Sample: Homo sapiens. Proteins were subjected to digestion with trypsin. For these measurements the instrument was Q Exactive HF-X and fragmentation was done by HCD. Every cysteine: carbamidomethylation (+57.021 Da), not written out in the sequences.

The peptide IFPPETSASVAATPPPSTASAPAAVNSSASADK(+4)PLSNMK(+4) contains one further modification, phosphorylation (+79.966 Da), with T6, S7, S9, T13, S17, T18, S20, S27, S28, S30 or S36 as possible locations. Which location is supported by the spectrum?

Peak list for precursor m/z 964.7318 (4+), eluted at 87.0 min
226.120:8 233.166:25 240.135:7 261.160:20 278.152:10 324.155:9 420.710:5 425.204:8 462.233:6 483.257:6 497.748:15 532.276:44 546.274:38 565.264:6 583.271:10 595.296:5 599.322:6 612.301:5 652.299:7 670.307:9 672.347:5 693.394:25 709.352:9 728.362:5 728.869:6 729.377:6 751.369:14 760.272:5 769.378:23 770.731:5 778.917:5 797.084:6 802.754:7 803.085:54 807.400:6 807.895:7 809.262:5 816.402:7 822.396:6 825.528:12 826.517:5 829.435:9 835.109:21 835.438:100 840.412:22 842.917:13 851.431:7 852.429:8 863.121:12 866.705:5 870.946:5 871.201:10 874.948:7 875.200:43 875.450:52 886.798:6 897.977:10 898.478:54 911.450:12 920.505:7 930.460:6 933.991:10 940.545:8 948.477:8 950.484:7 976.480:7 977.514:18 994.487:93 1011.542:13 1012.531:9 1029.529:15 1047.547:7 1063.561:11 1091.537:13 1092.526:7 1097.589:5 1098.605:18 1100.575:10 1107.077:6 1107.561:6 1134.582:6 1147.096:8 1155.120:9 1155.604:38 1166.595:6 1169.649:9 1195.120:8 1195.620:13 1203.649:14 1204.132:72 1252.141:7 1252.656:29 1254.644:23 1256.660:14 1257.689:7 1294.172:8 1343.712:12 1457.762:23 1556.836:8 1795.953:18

The modification is placed on T13, which gives IFPPETSASVAAT(ph)PPPSTASAPAAVNSSASADK(+4)PLSNMK(+4). Ion evidence (b9 at 930.460, b10 at 1029.529 and b11 at 1100.575) fits T13, not S9. Fits T13, not S17: y25³⁺ at 803.085, y26³⁺ at 835.438 and y25²⁺ at 1204.132. Supporting ion data: y25³⁺ at 803.085, y26³⁺ at 835.438 and y25²⁺ at 1204.132. Fit: T13, not T18.

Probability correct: 98%
Peaks accounted for:
y26³⁺: 835.438
y25²⁺: 1204.132
y18²⁺: 898.478
y25³⁺: 803.085
y24²⁺: 1155.604
y26²⁺: 1252.656
y6: 693.394
a2: 233.166
b13-H3PO4: 1254.644
y14: 1457.762
b2: 261.160
y10: 1098.605
y18: 1795.953
y20²⁺: 977.514
b10: 1029.529
y12: 1256.660
y25-NH3²⁺: 1195.620
y34³⁺: 1091.537
y13: 1343.712
y22²⁺: 1063.561
y19²⁺: 933.991
b11: 1100.575
int(PPETSA): 583.271
y11: 1169.649
int(PPE): 324.155
y8: 940.545
int(PPET): 425.204
y25-H2O²⁺: 1195.120
y15: 1556.836
y24-NH3²⁺: 1147.096
y27-H3PO4²⁺: 1294.172
int(APA): 240.135
y14²⁺: 729.377
y18³⁺: 599.322
y4: 483.257
b9: 930.460
y23²⁺: 1107.077
y24³⁺: 770.731
y13²⁺: 672.347
y15²⁺: 778.917